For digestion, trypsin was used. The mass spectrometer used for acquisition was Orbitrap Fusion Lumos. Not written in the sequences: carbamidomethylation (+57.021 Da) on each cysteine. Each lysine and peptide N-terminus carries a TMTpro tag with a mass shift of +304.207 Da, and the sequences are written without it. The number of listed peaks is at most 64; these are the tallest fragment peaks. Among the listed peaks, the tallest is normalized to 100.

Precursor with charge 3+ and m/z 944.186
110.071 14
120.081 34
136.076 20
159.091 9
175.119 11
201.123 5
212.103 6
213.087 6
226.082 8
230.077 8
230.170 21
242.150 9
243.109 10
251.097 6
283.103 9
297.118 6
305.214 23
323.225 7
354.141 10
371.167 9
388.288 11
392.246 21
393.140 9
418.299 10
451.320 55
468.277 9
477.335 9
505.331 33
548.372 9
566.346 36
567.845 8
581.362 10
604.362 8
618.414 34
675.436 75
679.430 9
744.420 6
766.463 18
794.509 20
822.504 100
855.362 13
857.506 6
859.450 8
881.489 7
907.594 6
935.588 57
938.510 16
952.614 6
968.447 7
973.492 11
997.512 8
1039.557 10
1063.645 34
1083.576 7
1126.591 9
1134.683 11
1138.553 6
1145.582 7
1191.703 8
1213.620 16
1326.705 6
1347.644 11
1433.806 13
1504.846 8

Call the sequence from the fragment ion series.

Neutral precursor mass: 2829.536 Da, from m/z 944.186 at charge 3+.

y ladder from the C-terminus, baseline water + proton = 19.018:
y1 451.320: +432.302 = K(+304.21)
y2 566.346: +115.026 = D
y3 679.430: +113.084 = L/I
y4 766.463: +87.033 = S
y5 881.489: +115.026 = D
y6 938.510: +57.021 = G
y7 1039.557: +101.047 = T
y8 1126.591: +87.034 = S
y9 1213.620: +87.029 = S
y10 1326.705: +113.085 = L/I
Mass difference, last y ion to MH+: 1503.84 = an unresolved gap

Reading from the N-terminal end, the b series starts at a proton (1.007):
b1 392.246: +391.239 = S with the terminal +304.21
b2 505.331: +113.085 = L/I
b3 618.414: +113.083 = L/I
b4 675.436: +57.022 = G
b5 822.504: +147.068 = F
b6 935.588: +113.084 = L/I
b7 1063.645: +128.057 = Q
b8 1134.683: +71.038 = A
b9 1191.703: +57.020 = G
b11 1433.806: +242.103 = tentatively N + Q, order unknown
b12 1504.846: +71.040 = A

Together the steps give SLLGFLQAG<gap 242.103>ALSSTGDSLDK, with each open stretch written as its mass. I and L are not distinguished.

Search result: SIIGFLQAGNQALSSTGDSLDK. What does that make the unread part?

242.103 Da is NQ, whose residues add up to 242.102.
Peptide mass: 2829.537 Da (calculated).

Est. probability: 0.99
Peaks accounted for: 451.320 (y1) | 566.346 (y2) | 679.430 (y3) | 766.463 (y4) | 881.489 (y5) | 938.510 (y6) | 1039.557 (y7) | 1126.591 (y8) | 1213.620 (y9) | 1326.705 (y10) | 392.246 (b1) | 505.331 (b2) | 618.414 (b3) | 675.436 (b4) | 822.504 (b5) | 935.588 (b6) | 1063.645 (b7) | 1134.683 (b8) | 1191.703 (b9) | 1433.806 (b11) | 1504.846 (b12) | 477.335 (a2) | 794.509 (a5) | 907.594 (a6) | 201.123 (int(LS)) | 242.150 (int(LQ)) | 243.109 (int(NQ)) | 371.167 (int(QAGN)) | 120.081 (immonium F) | 305.214 (intact tag)